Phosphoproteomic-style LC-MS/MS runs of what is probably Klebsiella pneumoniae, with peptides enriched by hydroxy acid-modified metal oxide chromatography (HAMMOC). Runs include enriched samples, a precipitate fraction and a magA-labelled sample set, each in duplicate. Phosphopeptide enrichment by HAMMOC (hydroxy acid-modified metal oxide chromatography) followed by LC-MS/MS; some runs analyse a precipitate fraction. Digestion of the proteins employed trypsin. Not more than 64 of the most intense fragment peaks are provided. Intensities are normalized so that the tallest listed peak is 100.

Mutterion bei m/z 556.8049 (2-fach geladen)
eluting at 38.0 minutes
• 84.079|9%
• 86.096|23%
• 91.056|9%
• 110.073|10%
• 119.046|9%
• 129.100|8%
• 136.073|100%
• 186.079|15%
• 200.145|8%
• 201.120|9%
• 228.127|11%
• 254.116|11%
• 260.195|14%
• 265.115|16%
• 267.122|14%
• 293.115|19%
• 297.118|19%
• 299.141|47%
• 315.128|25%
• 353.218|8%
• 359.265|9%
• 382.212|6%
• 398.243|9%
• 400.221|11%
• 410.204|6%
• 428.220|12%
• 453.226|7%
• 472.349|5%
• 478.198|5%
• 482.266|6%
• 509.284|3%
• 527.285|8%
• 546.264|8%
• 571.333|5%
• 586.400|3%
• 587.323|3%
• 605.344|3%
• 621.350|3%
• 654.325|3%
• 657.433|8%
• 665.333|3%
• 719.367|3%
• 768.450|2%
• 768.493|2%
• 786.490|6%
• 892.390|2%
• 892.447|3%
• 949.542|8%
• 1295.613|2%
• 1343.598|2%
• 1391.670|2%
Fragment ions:
y2 +LK: 260.195
y3 +V: 359.265
y4 +L: 472.349
y5 +N: 586.400
y6 +A: 657.433
y7 +E: 786.490
y8 +Y: 949.542
y1-H2O: 129.100
y7-H2O: 768.450
a1: 136.073
a2: 299.141
internal-YE-CO: 265.115
internal-YE: 293.115
internal-EAN-H2O: 297.118
internal-EAN: 315.128
internal-ANLV: 398.243
internal-EANL: 428.220
internal-YEAN: 478.198
immonium K-NH3: 84.079
immonium L/I: 86.096
Assignment: YYEANLVLK 99%
Mods: none | Theoretical neutral mass: 1111.5914 Da | Explained intensity: 64% | Bonds covered: 7 of 8 | Precursor neutral mass: 1111.595 Da | Order not shown by the fragments: L8-K9